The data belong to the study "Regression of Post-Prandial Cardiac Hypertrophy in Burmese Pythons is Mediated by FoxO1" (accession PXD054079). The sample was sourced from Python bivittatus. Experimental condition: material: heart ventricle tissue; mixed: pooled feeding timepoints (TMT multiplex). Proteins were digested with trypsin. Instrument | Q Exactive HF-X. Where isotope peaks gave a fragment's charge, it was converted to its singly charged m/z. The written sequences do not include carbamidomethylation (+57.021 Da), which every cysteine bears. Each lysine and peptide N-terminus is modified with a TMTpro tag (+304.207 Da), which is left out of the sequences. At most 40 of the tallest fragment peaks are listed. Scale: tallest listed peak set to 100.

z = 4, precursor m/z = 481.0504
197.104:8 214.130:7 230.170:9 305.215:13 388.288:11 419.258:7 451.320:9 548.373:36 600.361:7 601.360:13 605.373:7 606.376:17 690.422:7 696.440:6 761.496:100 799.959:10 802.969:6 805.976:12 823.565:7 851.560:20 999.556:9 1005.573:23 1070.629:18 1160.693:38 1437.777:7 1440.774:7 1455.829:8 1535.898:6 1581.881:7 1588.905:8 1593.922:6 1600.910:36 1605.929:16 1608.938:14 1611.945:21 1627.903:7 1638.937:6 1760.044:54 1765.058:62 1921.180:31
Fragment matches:
* 451.320 = y1 +K
* 548.373 = y2 +P
* 761.496 = y4 +GR
* 1070.629 = y7 +PPD
* 419.258 = b1 +N
* 851.560 = b2 +K
* 1160.693 = b5 +PPD
* 600.361 = b6-H2O++
* 823.565 = a2
* 1921.180 = precursor
* 305.215 = whole tag
Peptide: NKPPDGRPK
Certainty: 99%
Alternatives: -
Modified residues: only the fixed ones | Calculated mass: 1920.1727 Da | Error: -0.1 ppm | Bond coverage: 5 of 8 | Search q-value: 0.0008 | Protein: NADH dehydrogenase [ubiquinone] flavoprotein 1, mitochondrial (NDUFV1, A0A9F2WE51) | Species: Python bivittatus | Precursor neutral mass: 1920.172 Da | Peptide ends: one end was not made by the enzyme